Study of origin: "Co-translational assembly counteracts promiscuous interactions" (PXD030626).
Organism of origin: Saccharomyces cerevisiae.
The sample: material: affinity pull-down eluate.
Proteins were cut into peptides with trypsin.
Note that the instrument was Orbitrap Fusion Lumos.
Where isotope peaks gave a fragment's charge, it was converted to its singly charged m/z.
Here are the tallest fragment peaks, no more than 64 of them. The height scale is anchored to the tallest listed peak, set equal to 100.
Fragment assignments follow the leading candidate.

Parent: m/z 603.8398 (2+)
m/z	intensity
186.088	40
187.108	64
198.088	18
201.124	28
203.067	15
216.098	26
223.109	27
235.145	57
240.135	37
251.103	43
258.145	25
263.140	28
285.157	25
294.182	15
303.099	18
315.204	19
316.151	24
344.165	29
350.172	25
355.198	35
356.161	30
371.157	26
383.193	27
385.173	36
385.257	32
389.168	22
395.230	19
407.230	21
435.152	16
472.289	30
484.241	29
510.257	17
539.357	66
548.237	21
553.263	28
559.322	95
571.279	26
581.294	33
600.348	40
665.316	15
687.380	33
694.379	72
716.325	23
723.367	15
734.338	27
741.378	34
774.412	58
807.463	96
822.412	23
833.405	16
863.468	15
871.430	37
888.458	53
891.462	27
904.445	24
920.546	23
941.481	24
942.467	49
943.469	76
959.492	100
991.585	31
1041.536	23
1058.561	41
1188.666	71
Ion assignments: 198.088 [b2-H2O]; 216.098 [b2]; 294.182 [y2]; 383.193 [b4-NH3]; 395.230 [y3]; 510.257 [y4]; 581.294 [y5]; 694.379 [y6]; 807.463 [y7]; 920.546 [y8]; 991.585 [y9]
Proposed peptide: QSAIILADTFK (confidence 0.99)
Modifications: none | Precursor mass error: -0.4 ppm | Share of listed intensity explained: 17% | Bond coverage: 8 of 10 | Source protein: MIOREX complex component 2 (COQ11, Q05892) | Position in protein: 130-140 | Taxon: Saccharomyces cerevisiae | Residues the ladder does not order: Q1-S2, F10-K11